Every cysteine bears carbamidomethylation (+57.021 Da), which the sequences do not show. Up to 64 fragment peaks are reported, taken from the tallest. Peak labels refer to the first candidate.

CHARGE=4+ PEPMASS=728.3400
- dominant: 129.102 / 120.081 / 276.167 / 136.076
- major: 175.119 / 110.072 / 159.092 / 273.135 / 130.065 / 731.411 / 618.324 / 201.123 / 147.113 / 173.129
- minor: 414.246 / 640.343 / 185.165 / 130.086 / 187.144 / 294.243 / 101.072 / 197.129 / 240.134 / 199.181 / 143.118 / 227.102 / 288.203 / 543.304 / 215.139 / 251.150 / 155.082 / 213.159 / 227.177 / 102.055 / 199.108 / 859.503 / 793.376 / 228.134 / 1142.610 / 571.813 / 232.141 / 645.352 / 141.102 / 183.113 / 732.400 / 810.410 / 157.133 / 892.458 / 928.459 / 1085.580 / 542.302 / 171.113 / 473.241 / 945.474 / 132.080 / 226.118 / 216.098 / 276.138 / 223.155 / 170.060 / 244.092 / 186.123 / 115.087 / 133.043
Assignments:
mz,ion
175.12,y1
276.17,y2
618.32,y5
731.41,y6
859.50,y7
1085.58,y9
543.30,y9^2
1142.61,y10
571.81,y10^2
645.35,y11^2
273.14,a2
155.08,int(GP)
199.11,int(PE-CO)
223.16,int(HL-CO)
227.10,int(PE)
228.13,int(LN)
251.15,int(HL)
276.14,int(M(ox)K)
102.06,E immonium
110.07,H immonium
120.08,F immonium
136.08,Y immonium
159.09,W immonium
First choice: NWDDM(ox)KHLWDYTFGPEKLNIDTR (confidence 90%)
PTMs: oxidation on M5
Chemical formula: C131H188N34O40S
Precursor error: -4.6 ppm
Bond coverage: 8 of 22
From protein: Actin-related protein 2 (ACTR2, P61160)
Protein positions: 81-103

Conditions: Taxon: Homo sapiens. Proteolysis: trypsin. Fragment ions were generated by HCD.